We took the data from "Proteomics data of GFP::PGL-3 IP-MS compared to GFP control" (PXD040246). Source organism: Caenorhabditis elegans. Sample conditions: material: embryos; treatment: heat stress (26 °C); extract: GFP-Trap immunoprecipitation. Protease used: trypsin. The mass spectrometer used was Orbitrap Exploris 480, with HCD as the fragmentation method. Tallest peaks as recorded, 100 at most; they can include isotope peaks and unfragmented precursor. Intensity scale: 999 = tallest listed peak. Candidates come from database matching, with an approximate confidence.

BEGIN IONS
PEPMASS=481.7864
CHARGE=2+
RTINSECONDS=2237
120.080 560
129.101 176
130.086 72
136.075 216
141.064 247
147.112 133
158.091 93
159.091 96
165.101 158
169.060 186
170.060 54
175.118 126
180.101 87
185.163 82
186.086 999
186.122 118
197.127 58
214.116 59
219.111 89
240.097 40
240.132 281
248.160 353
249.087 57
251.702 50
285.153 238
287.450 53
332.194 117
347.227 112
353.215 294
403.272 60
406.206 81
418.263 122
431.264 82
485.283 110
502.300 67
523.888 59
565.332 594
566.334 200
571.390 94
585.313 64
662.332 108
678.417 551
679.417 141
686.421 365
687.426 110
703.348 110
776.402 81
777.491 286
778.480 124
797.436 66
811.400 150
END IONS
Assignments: imm F = 120.080, y1-H2O = 129.101, y1-NH3 = 130.086, y1 = 147.112, a2 = 158.091, b2-NH3 = 169.060, b2 = 186.086, internal-NV-CO = 186.122, internal-NV = 214.116, internal-FA = 219.111, y2 = 248.160, b3 = 285.153, internal-IFA = 332.194, y3 = 347.227, y4 = 418.263, internal-VIFA = 431.264, y5 = 565.332, y5 13C = 566.334, y6 = 678.417, y6 13C = 679.417, y7 = 777.491
Candidate: ANVIFAVTK, 0.99
Mods: none
Chemical formula: C45H75N11O12
Intensity explained: 60%
Backbone bonds with an ion: 7 of 8
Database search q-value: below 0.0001
Species: Caenorhabditis elegans
Measured neutral mass: 961.558 Da
Residues the ladder does not order: A1-N2